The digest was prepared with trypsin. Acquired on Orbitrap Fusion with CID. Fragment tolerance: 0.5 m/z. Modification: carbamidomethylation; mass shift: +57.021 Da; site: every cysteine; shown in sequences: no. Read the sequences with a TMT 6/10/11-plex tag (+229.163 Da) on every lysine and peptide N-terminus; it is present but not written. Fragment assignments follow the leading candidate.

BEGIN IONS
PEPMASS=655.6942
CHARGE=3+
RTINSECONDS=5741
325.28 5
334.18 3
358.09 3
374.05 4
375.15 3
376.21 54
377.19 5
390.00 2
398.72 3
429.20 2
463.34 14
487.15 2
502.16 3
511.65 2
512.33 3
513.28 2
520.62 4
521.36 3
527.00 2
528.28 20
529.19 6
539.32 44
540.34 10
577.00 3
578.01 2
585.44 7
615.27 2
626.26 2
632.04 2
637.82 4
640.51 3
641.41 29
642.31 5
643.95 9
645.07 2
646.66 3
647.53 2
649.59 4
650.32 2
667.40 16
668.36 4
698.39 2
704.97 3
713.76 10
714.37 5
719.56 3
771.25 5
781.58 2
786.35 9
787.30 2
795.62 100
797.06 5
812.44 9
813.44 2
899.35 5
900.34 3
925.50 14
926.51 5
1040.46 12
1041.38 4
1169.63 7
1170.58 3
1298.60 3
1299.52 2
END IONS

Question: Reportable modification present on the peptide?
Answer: The answer is no.

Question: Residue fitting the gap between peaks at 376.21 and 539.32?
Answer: Gap of 163.11 observed, consistent with residue mass 163.06 for tyrosine (Y).

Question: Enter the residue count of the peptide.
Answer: 13 amino acid residues.

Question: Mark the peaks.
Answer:
- 334.18: y3++
- 376.21: y1+
- 377.19: y1+ iso1
- 429.20: b2+
- 463.34: b7++ or y5++
- 528.28: b3+
- 529.19: b3+ iso1
- 539.32: y2+
- 540.34: y2+ iso1
- 585.44: b9++
- 641.41: b4+
- 642.31: b4+ iso1
- 667.40: y3+
- 668.36: y3+ iso1
- 698.39: b5+
- 713.76: b11++
- 719.56: y10++
- 786.35: b12-H2O++
- 795.62: b12++
- 812.44: b6+
- 813.44: b6+ iso1
- 925.50: b7+ or y5+
- 1040.46: y6+
- 1041.38: y6+ iso1
- 1169.63: b9+
- 1170.58: b9+ iso1
- 1298.60: b10+
- 1299.52: b10+ iso1

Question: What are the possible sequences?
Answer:
- QAVIGNLDEEQYK (confidence 0.99)

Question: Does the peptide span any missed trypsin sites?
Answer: None present.

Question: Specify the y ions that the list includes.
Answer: y1, y2, y3, y6 and y10.

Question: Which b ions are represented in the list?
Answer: b2, b3, b4, b5, b6, b9, b10, b11 and b12.